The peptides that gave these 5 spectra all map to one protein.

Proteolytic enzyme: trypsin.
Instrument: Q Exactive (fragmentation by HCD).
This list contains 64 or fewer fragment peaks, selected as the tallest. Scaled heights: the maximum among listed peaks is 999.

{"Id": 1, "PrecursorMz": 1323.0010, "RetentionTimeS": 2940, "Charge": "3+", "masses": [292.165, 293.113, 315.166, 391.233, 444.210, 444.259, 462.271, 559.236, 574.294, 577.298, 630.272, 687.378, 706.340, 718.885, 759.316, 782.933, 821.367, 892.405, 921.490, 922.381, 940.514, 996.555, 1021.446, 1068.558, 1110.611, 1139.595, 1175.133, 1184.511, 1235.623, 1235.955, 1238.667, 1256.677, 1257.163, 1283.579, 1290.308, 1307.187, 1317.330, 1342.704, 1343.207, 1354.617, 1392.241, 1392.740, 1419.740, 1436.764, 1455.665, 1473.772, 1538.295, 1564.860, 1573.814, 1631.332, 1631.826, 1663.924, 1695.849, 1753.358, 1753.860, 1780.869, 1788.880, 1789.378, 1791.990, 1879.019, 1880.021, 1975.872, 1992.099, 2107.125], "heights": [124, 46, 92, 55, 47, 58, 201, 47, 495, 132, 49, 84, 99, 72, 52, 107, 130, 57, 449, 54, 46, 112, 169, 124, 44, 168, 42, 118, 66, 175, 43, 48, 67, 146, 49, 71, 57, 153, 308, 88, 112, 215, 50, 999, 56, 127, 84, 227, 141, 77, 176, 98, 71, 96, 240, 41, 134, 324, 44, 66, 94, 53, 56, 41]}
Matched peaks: 1436.764 y13, 574.294 y5, 921.490 y8, 1789.378 b32²⁺, 1343.207 y24²⁺ 13C, 1753.860 y31²⁺ 13C, 1564.860 y14, 1392.740 y25²⁺ 13C, 462.271 b4, 1631.826 y29²⁺ 13C, 1235.955 y33³⁺ 13C, 1021.446 b9, 1139.595 y10, 1342.704 y24²⁺, 1283.579 b11, 1573.814 y28²⁺, 1788.880 y32²⁺, 577.298 b5, 821.367 b7, 1473.772 y26²⁺, 1068.558 y9, 292.165 int. YK, 1184.511 b10, 1392.241 y25²⁺, 996.555 y18²⁺, 782.933 y14²⁺, 706.340 b6, 1663.924 y15, 1753.358 y31²⁺, 1880.021 y17 13C, 315.166 int. KAD, 1354.617 b12, 687.378 y6, 1538.295 y27²⁺, 1631.332 y29²⁺, 718.885 y13²⁺, 1695.849 y30²⁺, 1307.187 y23²⁺, 1235.623 y33³⁺, 1879.019 y17, 444.259 b4-H2O, 892.405 b8, 1317.330 prec-NH3³⁺, 1992.099 y18, 1455.665 b13, 391.233 b3, 1975.872 b17, 1419.740 y13-NH3, 444.210 int. KADE, 293.113 int. EY, 1791.990 y16, 1110.611 y20²⁺, 1238.667 y11, 1175.133 y21²⁺, 1780.869 b32-NH3²⁺, 2107.125 y19
Peptide: VYKADEDAEYVATYEIDLSQVKPTVAFPHLPSNTR, probability 0.99

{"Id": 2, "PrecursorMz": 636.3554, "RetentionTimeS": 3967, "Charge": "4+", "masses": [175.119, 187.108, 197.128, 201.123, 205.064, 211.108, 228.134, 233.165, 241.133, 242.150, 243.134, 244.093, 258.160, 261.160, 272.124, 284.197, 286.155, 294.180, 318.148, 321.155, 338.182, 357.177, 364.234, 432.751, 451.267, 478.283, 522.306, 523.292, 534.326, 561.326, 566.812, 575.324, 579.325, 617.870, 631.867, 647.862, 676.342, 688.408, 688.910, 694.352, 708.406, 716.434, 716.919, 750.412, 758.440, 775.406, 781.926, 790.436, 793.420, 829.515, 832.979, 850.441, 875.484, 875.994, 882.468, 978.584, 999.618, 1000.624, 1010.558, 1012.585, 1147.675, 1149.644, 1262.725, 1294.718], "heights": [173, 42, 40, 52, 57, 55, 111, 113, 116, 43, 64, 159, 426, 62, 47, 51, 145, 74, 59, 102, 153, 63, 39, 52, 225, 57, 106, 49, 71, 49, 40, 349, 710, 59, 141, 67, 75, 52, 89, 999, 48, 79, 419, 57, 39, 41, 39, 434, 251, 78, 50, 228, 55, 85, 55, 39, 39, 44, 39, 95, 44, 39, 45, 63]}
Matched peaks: 694.352 y6, 579.325 y5, 790.436 b14²⁺, 258.160 a2, 716.919 b13²⁺, 575.324 b10²⁺, 793.420 y7, 850.441 y8, 451.267 y3, 175.119 y1, 244.093 int. DGA, 338.182 y2, 286.155 b2, 631.867 b11²⁺, 522.306 y4, 321.155 y2-NH3, 1012.585 b9, 875.994 b16²⁺ 13C, 676.342 y6-H2O, 357.177 int. DGAL, 318.148 int. IGM(+15.99), 478.283 b13³⁺, 205.064 int. GM(+15.99), 875.484 b16²⁺, 882.468 b8-NH3, 688.408 b12²⁺, 284.197 int. IIG, 708.406 b13-NH3²⁺, 272.124 int. GVD, 1262.725 b11, 242.150 int. GAL, 187.108 int. VS, 775.406 y7-H2O, 566.812 b10-NH3²⁺, 781.926 b14-NH3²⁺, 1149.644 b10, 364.234 int. ILH
Peptide: WVSGKDIILHIIGM(+15.99)IGVDGALYR, probability 0.99

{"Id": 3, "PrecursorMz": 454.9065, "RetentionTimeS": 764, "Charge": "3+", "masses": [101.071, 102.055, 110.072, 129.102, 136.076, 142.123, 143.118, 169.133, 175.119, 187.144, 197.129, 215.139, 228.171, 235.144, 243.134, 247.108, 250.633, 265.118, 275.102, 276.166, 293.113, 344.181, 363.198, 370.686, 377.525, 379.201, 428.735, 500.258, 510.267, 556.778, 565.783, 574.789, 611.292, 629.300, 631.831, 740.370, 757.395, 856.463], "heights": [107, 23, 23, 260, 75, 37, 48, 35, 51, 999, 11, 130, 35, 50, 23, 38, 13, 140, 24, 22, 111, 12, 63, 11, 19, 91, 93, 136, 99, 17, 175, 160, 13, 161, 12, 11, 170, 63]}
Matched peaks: 187.144 a2, 565.783 y9-H2O²⁺, 757.395 y6, 629.300 y5, 574.789 y9²⁺, 265.118 int. EY-CO, 500.258 y4, 215.139 b2, 293.113 int. EY, 510.267 y8²⁺, 428.735 y7²⁺, 379.201 y6²⁺, 136.076 imm Y, 363.198 y3, 856.463 y7, 175.119 y1, 228.171 int. VK, 275.102 int. EY-H2O, 110.072 imm H, 102.055 imm E, 243.134 int. IE, 276.166 y2, 250.633 y4²⁺, 611.292 y5-H2O, 344.181 b3, 740.370 y6-NH3, 197.129 b2-H2O, 370.686 y6-NH3²⁺
Peptide: TIEYVKEHSTR, probability 0.99

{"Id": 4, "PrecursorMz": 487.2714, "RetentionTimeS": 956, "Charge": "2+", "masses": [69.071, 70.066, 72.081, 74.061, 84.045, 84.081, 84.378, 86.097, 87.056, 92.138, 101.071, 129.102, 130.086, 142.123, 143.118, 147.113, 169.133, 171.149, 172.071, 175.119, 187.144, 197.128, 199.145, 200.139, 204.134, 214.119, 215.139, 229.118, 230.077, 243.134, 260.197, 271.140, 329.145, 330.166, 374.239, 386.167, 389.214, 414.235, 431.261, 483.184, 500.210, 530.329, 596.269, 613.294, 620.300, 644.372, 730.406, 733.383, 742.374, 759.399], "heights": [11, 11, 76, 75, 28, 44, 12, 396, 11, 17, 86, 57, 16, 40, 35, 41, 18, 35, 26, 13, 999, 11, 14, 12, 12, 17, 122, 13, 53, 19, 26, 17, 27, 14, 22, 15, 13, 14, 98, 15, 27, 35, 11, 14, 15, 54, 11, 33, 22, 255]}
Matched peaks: 187.144 a2, 86.097 imm L/I, 759.399 y7, 215.139 b2, 431.261 y4, 72.081 imm V, 74.061 a1, 129.102 y1-H2O, 644.372 y6, 230.077 int. DN, 84.081 imm K-NH3, 147.113 y1, 530.329 y5, 329.145 int. DNV, 260.197 y2, 172.071 int. GN, 742.374 y7-NH3, 374.239 y3, 271.140 int. NVG, 214.119 int. NV, 130.086 y1-NH3, 386.167 int. DNVG, 330.166 b3, 414.235 y4-NH3, 229.118 int. ID, 87.056 imm N, 197.128 b2-H2O
Peptide: TIDNVGNIK, probability 0.99

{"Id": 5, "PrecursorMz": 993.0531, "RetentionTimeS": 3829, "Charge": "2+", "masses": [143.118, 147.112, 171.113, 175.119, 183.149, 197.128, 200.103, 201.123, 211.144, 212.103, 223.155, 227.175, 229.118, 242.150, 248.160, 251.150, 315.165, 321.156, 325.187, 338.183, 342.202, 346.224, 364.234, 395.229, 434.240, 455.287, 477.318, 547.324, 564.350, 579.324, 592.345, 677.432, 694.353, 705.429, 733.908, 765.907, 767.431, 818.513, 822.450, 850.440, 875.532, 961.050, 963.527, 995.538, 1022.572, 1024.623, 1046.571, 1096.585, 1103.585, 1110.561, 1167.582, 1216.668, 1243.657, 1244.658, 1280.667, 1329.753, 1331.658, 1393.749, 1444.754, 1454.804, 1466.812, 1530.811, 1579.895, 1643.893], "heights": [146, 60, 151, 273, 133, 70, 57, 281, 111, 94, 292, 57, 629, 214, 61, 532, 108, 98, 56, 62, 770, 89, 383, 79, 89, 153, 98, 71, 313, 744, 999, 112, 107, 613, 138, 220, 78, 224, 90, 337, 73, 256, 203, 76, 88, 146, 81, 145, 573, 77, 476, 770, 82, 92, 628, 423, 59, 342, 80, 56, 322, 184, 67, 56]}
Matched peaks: 592.345 b5, 1216.668 y12-CH4SO, 342.202 b3, 579.324 y5, 229.118 b2, 1280.667 y12, 705.429 b6, 1103.585 y11-CH4SO, 251.150 int. LH, 1167.582 y11, 1329.753 y13-CH4SO, 364.234 int. ILH, 1393.749 y13, 850.440 y8, 1466.812 y14-CH4SO, 564.350 a5, 223.155 int. LH-CO, 201.123 a2, 175.119 y1, 961.050 prec-CH4SO²⁺, 818.513 b7, 765.907 y14²⁺, 242.150 int. GAL, 963.527 y9, 1530.811 y14, 455.287 b4, 171.113 int. IG, 143.118 int. IG-CO, 733.908 y14-CH4SO²⁺, 677.432 a6, 694.353 y6, 477.318 int. IILH, 321.156 y2-NH3, 822.450 y15²⁺, 434.240 y3-NH3, 1022.572 b9, 1110.561 y10, 875.532 b8, 1579.895 y15-CH4SO, 338.183 y2, 227.175 int. II, 1643.893 y15
Peptide: DIILHIIGM(+15.99)IGVDGALYR, probability 0.99

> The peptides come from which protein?
3-isopropylmalate dehydratase large subunit (leuC, A3DHI4, Acetivibrio thermocellus).

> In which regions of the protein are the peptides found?
WVSGKDIILHIIGMIGVDGALYR (172-194), DIILHIIGMIGVDGALYR (177-194), TIEYVKEHSTR (234-244), VYKADEDAEYVATYEIDLSQVKPTVAFPHLPSNTR (248-282), TIDNVGNIK (283-291).

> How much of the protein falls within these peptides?
Sequence coverage: 78/419 residues, 19%.